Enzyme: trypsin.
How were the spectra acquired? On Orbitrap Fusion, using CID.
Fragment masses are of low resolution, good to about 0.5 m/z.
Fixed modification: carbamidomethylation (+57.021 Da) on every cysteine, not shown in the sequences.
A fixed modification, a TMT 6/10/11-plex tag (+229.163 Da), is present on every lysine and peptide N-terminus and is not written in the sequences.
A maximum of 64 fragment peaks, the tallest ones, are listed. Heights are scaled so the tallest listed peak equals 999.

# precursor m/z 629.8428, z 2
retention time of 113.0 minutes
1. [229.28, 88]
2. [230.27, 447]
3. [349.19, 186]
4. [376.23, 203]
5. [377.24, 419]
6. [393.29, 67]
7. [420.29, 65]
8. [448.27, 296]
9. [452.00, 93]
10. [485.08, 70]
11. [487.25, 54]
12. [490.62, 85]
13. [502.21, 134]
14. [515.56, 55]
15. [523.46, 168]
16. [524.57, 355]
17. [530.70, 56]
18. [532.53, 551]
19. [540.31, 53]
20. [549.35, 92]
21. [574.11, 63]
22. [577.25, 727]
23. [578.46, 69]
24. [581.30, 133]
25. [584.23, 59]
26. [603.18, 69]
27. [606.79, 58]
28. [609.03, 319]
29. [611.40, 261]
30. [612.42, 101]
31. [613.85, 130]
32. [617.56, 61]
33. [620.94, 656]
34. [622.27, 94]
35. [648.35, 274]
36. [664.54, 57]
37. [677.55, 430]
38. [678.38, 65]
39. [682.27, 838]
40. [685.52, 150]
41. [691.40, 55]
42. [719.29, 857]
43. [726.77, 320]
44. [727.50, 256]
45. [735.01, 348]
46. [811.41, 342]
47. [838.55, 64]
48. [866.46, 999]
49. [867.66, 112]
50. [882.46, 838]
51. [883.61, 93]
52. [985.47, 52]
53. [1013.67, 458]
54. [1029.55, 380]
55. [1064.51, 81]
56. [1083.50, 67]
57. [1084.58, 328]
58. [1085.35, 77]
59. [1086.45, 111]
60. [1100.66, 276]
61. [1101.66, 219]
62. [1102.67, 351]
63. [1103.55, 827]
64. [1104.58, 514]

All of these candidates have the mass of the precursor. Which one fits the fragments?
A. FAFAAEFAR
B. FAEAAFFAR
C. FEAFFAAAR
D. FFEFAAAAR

FAEAAFFAR, listed as B. Matched b and y ions by option: 9 for A, 14 for B, 6 for C and 8 for D.

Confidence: confident
Fragment matches:
393.29	y3 +FAR
540.31	y4 +F
611.40	y5 +A
682.27	y6 +A
811.41	y7 +E
882.46	y8 +A
377.24	b1 +F
448.27	b2 +A
577.25	b3 +E
648.35	b4 +A
719.29	b5 +A
866.46	b6 +F
1013.67	b7 +F
1084.58	b8 +A
376.23	y3-NH3
349.19	a1
420.29	a2
549.35	a3
691.40	a5
838.55	a6
985.47	a7
620.94	precursor-H2O++
612.42	y5 iso1
883.61	y8 iso1